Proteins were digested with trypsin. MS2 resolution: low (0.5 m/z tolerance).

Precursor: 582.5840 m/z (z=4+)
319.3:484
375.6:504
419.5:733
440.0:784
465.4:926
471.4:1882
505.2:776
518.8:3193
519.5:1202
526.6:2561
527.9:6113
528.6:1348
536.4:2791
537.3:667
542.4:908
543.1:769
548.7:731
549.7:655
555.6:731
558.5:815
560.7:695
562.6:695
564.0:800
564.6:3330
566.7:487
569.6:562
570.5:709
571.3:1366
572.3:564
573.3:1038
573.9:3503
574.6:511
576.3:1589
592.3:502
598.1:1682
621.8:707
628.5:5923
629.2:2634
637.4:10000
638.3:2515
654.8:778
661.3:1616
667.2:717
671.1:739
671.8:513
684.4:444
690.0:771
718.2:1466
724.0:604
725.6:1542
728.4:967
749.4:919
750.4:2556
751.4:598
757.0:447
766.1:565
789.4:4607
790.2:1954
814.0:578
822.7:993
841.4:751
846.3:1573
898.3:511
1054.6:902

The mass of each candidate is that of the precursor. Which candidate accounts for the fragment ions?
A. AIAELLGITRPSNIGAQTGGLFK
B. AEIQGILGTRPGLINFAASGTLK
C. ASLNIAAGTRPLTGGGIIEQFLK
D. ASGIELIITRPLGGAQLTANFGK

Candidate D.

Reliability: almost certain, 99%
Peaks accounted for: y4 = 465.4, y5 +A = 536.4, y7 +LT = 750.4, y15 2+ = 766.1, y16 2+ +I = 822.7, b6 = 571.3, b7 +I = 684.4, b10 +ITR = 1054.6, b10 2+ = 527.9, b11 2+ +P = 576.3, b14 2+ +LGG = 690.0, b15 2+ +A = 725.6, b16 2+ +Q = 789.4, b17 2+ +L = 846.3, y13-H2O 2+ = 628.5, y6 or y13 2+ = 637.4, b13 2+ or y19-H2O 3+ = 661.3, y5 13C = 537.3, b6 13C = 572.3, y7 13C = 751.4